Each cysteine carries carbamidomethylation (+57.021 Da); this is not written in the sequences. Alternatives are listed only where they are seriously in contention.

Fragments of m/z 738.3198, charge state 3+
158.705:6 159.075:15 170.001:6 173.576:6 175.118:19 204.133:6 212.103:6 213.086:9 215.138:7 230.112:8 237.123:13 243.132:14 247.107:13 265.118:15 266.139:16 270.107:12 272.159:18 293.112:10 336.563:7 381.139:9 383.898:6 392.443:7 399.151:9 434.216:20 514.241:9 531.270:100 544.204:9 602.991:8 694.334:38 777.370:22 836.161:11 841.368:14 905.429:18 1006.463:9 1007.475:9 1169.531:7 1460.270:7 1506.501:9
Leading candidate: SAIEGETYEYTQM(ox)YPGMAR, 90%
Mods: oxidation on M13 | Monoisotopic mass: 2211.9453 Da | Explained intensity: 72% | Bonds covered: 7 of 18 | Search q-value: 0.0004 | Protein match: Rubrerythrin (rbr, A0A0K2GF07) | Residues: 86-104 | Neutral mass: 2211.938 Da | Order not shown by the fragments: S1-A2, E4-Q12, G16-A18
Peak assignments:
158.705 6 unassigned
159.075 15 b2
170.001 6 unassigned
173.576 6 unassigned
175.118 19 y1
204.133 6 unassigned
212.103 6 internal TQ-H2O
213.086 9 unassigned
215.138 7 internal IE-CO
230.112 8 internal TQ
237.123 13 internal TY-CO
243.132 14 internal IE
247.107 13 internal TY-H2O
265.118 15 internal TY
266.139 16 y5^2
270.107 12 unassigned
272.159 18 b3
293.112 10 internal YE
336.563 7 unassigned
381.139 9 unassigned
383.898 6 unassigned
392.443 7 unassigned
399.151 9 unassigned
434.216 20 y4
514.241 9 y5-NH3
531.270 100 y5
544.204 9 unassigned
602.991 8 unassigned
694.334 38 y6
777.370 22 y7-CH4SO
836.161 11 unassigned
841.368 14 y7
905.429 18 y8-CH4SO
1006.463 9 unassigned
1007.475 9 unassigned
1169.531 7 y10-CH4SO
1460.270 7 unassigned
1506.501 9 unassigned

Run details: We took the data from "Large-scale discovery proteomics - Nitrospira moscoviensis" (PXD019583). Species of origin: Nitrospira moscoviensis. Experimental condition: run type: fraction series; strain: M-1; genome: NZ_CP011801.1; material: cells; medium: NOB mineral salts medium with nitrite; setting: membrane bioreactor, steady state; extract: soluble protein fraction, high pH reversed-phase fractionated; fraction: high pH fraction 3. Proteolysis: trypsin. Analysis was carried out on Q Exactive.